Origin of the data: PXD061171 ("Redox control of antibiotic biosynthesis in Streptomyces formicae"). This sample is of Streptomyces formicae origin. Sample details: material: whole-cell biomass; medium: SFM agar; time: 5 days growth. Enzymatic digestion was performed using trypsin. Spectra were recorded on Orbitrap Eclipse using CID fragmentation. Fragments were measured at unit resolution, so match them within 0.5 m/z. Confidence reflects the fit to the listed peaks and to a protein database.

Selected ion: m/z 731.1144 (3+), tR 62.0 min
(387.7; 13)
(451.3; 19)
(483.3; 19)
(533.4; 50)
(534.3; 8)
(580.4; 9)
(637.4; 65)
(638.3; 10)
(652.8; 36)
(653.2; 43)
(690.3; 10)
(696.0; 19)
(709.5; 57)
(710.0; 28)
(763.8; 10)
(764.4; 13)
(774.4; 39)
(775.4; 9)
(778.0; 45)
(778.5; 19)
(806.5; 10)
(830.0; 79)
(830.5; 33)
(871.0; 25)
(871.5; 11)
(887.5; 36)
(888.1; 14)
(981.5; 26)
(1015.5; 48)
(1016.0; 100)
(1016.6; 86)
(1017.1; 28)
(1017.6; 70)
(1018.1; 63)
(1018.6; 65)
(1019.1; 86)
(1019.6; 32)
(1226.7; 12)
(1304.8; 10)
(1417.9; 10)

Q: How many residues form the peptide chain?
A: Its length is 11 residues.

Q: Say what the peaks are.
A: 451.3 is y(1), 580.4 is y(2), 637.4 is y(3), 774.4 is y(4), 387.7 is y(4)++, 1016.6 is y(6), 1226.7 is y(8), 830.0 is y(9)++, 533.4 is b(2), 483.3 is b(3)++, 1304.8 is b(6), 653.2 is b(6)++, 1417.9 is b(7), 709.5 is b(7)++, 778.0 is b(8)++, 806.5 is b(9)++, 871.0 is b(10)++, 887.5 is y(5) or y(10)++, 534.3 is b(2) isotope, 638.3 is y(3) isotope, 775.4 is y(4) isotope

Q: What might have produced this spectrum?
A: [+304.2071]-LDK[+304.2071]PLEIHGEK[+304.2071]
Confidence in the match: confident

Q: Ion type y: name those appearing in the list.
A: y1, y2, y3, y4, y6, y8 and y9.

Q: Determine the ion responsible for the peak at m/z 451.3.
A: That peak, m/z 451.3, is y(1): the last residue (K), charge 1+.

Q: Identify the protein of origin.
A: Conserved membrane protein in copper uptake, YcnI (KY5_3980, A0A291QBQ3), residues 91 to 101.

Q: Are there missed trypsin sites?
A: None were missed.